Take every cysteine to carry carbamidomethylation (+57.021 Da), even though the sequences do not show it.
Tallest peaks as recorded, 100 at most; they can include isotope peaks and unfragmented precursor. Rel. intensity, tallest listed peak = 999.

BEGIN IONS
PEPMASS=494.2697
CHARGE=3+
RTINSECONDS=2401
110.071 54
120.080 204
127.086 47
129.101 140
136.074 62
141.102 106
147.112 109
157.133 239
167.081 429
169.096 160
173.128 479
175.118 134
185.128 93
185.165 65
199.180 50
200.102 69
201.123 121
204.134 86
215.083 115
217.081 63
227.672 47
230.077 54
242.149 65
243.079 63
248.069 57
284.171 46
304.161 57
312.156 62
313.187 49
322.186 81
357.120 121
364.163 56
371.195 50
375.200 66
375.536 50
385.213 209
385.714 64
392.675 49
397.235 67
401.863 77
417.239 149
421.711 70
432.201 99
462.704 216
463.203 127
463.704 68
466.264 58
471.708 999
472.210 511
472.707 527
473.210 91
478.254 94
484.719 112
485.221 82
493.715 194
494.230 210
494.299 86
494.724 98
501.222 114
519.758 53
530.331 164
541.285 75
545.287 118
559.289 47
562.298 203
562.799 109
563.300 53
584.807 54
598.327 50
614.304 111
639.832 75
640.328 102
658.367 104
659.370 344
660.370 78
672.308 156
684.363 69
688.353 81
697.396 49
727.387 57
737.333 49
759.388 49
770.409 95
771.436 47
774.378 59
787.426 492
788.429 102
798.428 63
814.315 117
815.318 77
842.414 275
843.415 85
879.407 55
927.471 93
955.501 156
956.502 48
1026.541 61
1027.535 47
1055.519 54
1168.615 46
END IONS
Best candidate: IAQLQEALLHCGK (0.99)
Chemical formula: C64H109N19O19S
Theoretical neutral mass: 1479.7868 Da
Share of listed intensity explained: 14%
Bonds covered: 12 of 12
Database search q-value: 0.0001
Precursor neutral mass: 1479.787 Da
Order not shown by the fragments: none
Assignments: 110.07 H immonium; 129.10 y1-H2O; 147.11 y1; 157.13 a2; 185.13 b2; 204.13 y2; 313.19 b3; 364.16 y3; 501.22 y4; 519.76 y9-NH3(2+); 584.81 y10(2+); 614.30 y5; 639.83 y11-H2O(2+); 640.33 y11-NH3(2+); 684.36 y12(2+); 727.39 y6; 798.43 y7; 927.47 y8; 1055.52 y9; 1168.62 y10

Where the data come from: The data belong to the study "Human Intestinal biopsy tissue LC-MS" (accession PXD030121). The sample was taken from Homo sapiens. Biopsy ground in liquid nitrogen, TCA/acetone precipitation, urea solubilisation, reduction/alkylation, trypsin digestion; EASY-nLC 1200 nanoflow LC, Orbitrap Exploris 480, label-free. Sample conditions: material: colon biopsy tissue; clinical group: severe ulcerative colitis; treatment: none (no infliximab history). The peptides come from proteins digested with trypsin. Mass spectrometer Orbitrap Exploris 480, fragmentation HCD.